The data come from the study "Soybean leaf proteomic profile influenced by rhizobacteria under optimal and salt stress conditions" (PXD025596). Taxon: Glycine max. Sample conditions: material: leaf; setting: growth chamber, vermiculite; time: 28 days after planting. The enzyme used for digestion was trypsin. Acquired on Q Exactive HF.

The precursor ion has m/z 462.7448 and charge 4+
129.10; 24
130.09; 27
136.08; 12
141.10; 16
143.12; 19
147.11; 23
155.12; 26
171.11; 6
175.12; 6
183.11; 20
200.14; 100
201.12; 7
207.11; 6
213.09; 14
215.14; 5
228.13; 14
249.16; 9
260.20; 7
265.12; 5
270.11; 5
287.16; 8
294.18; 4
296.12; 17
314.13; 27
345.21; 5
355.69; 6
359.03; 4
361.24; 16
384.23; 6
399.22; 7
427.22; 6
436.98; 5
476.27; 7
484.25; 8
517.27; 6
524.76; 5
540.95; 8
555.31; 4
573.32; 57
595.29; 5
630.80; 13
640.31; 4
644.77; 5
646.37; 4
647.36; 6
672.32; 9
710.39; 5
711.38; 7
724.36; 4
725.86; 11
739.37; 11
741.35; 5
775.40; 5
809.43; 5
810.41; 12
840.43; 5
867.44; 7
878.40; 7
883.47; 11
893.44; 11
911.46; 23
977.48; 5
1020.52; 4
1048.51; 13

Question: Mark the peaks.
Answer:
- y1-H2O, 129.10
- y1-NH3, 130.09
- int. AV-CO, 143.12
- y1, 147.11
- int. AV, 171.11
- a2, 200.14
- int. PD, 213.09
- int. TL, 215.14
- b2, 228.13
- y2, 260.20
- y5^2, 287.16
- int. PDT-H2O, 296.12
- int. PDT, 314.13
- y6^2, 355.69
- y3, 361.24
- int. AVGR, 384.23
- int. PDTL, 427.22
- y4, 476.27
- y13^3, 484.25
- y14^3, 517.27
- y15^3, 540.95
- y5-H2O, 555.31
- y5, 573.32
- y6, 710.39
- y13^2, 725.86
- y14^2, 775.40

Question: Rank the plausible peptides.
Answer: NIAVGRPEEATHPDTLK, high

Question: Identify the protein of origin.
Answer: Tonoplast intrinsic protein (LOC100527509, A0A0R4J629), residues 5 to 21; number of other genes with the same peptide: 1.

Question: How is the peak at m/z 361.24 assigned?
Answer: The peak at m/z 361.24 is the ion y3, which here means the last 3 residues (TLK), charge 1+.